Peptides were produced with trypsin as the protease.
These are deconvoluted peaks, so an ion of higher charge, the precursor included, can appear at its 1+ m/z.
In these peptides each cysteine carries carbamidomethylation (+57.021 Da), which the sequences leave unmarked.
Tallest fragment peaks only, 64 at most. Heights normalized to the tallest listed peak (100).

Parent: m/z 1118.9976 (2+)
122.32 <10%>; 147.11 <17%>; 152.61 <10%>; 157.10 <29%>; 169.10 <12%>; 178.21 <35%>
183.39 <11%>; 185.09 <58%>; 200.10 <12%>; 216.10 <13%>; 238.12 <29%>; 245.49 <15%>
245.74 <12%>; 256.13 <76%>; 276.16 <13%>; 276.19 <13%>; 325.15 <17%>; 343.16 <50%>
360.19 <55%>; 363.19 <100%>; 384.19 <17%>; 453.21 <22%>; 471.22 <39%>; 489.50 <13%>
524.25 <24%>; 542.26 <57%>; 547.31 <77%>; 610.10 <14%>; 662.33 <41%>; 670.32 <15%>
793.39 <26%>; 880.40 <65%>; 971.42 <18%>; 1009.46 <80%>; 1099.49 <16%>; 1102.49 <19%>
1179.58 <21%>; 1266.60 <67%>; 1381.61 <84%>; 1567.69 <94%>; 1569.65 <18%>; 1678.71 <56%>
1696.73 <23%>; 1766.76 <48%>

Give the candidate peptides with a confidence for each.
SPASQAQGEDSGIESMDALSEK 99%

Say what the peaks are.
147.11 = y1 +K | 276.16 = y2 +E | 363.19 = y3 +S | 547.31 = y5 +AL | 662.33 = y6 +D | 880.40 = y8 +SM | 1009.46 = y9 +E | 1179.58 = y11 +GI | 1266.60 = y12 +S | 1381.61 = y13 +D | 1567.69 = y15 +GE | 1766.76 = y17 +AQ | 185.09 = b2 +SP | 256.13 = b3 +A | 343.16 = b4 +S | 471.22 = b5 +Q | 542.26 = b6 +A | 670.32 = b7 +Q | 971.42 = b10 +GED | 1678.71 = y16-NH3 | 238.12 = b3-H2O | 325.15 = b4-H2O | 453.21 = b5-H2O | 524.25 = b6-H2O | 157.10 = a2 | 169.10 = internal-PA | 200.10 = internal-QA | 216.10 = internal-SQ | 384.19 = internal-PASQ

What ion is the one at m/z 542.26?
m/z 542.26 is b6: the first 6 residues (SPASQA), charge 1+.